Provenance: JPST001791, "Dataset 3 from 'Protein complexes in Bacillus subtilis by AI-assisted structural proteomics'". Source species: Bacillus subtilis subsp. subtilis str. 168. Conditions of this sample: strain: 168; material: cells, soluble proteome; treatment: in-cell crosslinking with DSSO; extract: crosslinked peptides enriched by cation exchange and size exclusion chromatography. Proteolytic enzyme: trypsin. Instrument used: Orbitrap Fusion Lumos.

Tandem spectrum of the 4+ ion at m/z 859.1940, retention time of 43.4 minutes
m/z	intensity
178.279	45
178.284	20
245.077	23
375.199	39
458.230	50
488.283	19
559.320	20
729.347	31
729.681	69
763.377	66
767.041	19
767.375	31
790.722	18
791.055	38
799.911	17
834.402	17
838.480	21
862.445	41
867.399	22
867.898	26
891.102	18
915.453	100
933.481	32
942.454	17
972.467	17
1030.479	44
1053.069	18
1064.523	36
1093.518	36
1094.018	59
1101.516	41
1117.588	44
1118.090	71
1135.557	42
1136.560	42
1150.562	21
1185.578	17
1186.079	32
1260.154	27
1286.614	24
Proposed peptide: [Gln->pyro-Glu]-QLHLLTSKPILYVANVSEDEVADPSGNENVAK
Confidence: 60%
Not ruled out: something unlisted 40%
Measured neutral mass: 3432.747 Da
Identified fragments: 915.45 -> y9 | 1118.09 -> b20^2 M+1 | 458.23 -> y9^2 | 1117.59 -> b20^2 | 1030.48 -> y10 | 1101.52 -> y11 | 1260.15 -> b23^2 | 1053.07 -> b19^2